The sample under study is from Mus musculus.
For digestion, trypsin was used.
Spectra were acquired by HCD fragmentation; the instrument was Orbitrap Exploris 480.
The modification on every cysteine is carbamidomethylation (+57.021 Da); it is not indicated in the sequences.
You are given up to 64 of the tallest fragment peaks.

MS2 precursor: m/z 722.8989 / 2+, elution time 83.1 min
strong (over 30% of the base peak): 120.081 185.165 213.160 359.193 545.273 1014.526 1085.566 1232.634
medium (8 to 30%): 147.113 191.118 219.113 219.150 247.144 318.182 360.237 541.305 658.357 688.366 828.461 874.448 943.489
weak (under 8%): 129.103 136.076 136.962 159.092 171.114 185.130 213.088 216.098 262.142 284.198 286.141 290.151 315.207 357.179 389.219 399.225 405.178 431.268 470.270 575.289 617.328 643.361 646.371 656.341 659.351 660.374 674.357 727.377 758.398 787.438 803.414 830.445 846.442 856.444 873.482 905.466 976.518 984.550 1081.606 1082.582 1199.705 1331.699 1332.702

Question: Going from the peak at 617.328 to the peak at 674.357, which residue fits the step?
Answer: The gap equals 57.029 and corresponds to glycine (G), which has a residue mass of 57.021.

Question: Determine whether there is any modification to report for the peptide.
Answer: None to report.

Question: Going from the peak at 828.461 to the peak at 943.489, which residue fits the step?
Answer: The residue matching the gap of 115.028 is aspartate (D), residue mass 115.027.

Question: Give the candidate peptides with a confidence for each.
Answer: IVFAADGLLWPDK
Probability correct: 99%
Other candidates: none

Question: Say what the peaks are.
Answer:
imm F: 120.081
y1-18: 129.103
y1: 147.113
imm W: 159.092
internal-GL: 171.114
a2: 185.165
internal-FA-28: 191.118
internal-PD: 213.088
b2: 213.160
internal-FA: 219.113
internal-VF-28: 219.150
internal-VF: 247.144
y2: 262.142
internal-GLL: 284.198
internal-DGL: 286.141
internal-FAA: 290.151
internal-VFA: 318.182
internal-ADGL: 357.179
y3: 359.193
internal-VFAA: 389.219
internal-DGLL: 399.225
internal-FAAD: 405.178
b4: 431.268
y4: 545.273
b6: 617.328
b7-18: 656.341
y5: 658.357
b7: 674.357
b8: 787.438
y7: 828.461
y8: 943.489
y9: 1014.526
y10: 1085.566
y11: 1232.634
y12: 1331.699
y12+i: 1332.702